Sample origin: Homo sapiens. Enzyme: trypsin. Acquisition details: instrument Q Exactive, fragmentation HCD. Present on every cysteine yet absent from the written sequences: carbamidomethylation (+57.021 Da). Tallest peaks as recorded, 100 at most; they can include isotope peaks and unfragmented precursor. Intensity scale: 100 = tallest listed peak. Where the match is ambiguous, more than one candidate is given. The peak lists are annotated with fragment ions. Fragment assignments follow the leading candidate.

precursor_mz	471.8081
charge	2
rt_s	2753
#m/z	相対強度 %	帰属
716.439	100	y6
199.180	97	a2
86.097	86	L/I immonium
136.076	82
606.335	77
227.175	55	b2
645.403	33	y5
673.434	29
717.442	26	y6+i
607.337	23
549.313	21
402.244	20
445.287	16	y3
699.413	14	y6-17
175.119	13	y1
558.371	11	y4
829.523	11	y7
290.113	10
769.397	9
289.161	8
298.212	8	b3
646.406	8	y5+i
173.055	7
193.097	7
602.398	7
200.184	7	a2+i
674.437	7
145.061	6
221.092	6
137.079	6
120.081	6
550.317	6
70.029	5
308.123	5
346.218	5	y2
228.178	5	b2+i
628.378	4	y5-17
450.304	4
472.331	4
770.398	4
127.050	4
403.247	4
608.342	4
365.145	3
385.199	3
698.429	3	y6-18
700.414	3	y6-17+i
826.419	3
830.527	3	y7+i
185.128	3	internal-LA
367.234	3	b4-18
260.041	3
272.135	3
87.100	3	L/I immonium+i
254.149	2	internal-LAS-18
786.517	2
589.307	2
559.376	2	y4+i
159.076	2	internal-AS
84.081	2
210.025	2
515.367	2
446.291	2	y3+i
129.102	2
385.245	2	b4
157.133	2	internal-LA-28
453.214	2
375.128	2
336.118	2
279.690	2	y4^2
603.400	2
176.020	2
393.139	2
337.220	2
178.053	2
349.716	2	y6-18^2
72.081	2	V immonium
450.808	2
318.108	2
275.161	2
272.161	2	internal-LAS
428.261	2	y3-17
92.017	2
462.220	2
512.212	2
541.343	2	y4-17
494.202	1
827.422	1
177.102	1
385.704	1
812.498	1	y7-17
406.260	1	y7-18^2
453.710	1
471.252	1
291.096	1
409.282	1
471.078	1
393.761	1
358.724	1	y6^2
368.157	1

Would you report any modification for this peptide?
Yes; carbamylation on K7.

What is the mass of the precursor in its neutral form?
Computed: 941.602 Da. Method: (m/z − 1.00728) × 2.

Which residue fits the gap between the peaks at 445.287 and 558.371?
Subtraction gives 113.084, which matches the residue mass of leucine or isoleucine (L/I) (113.084).

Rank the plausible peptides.
LLASLVK[Carbamyl]R (0.90)

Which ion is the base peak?
m/z 716.439 represents y6, namely the last 6 residues (ASLVKR), charge 1+.

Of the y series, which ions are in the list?
y1, y2, y3, y4, y5, y6 and y7.